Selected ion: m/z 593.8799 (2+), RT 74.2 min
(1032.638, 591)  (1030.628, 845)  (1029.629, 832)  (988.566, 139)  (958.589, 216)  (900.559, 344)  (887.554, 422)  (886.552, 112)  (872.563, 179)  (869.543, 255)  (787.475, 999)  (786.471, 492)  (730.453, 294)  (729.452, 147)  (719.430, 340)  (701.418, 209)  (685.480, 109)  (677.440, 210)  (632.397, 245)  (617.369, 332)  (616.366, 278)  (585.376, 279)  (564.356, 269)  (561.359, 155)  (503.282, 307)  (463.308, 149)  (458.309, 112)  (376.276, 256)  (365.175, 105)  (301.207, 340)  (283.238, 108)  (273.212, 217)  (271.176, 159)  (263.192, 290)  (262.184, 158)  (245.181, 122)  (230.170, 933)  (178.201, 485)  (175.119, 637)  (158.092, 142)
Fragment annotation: 175.12 is y1 +R, 458.31 is y4 +GLL, 886.55 is y7 +W[Oxidation]LL, 301.21 is b1 +[TMT6plex]-A, 503.28 is b2 +W[Oxidation], 616.37 is b3 +L, 729.45 is b4 +L, 786.47 is b5 +G, 158.09 is y1-NH3, 271.18 is y2-NH3, 273.21 is a1, 230.17 is whole tag
Candidate: [TMT6plex]-AW[Oxidation]LLGLLR, 90%
Mass error: +1.3 ppm | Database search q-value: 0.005 | Observed mass: 1185.745 Da | Stretches of unproven order: none

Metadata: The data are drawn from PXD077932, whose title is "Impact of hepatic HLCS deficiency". The material is from Mus musculus. Recorded for this sample: run type: fraction series; material: liver; genotype: Hlcs floxed; time: 24 h fasted; tmt mix: eGFP-injected control and iCre-injected Hlcs liver knockout; fraction: 23. Digestion protease: trypsin. MS2 spectra: HCD, acquired on Orbitrap Fusion Lumos.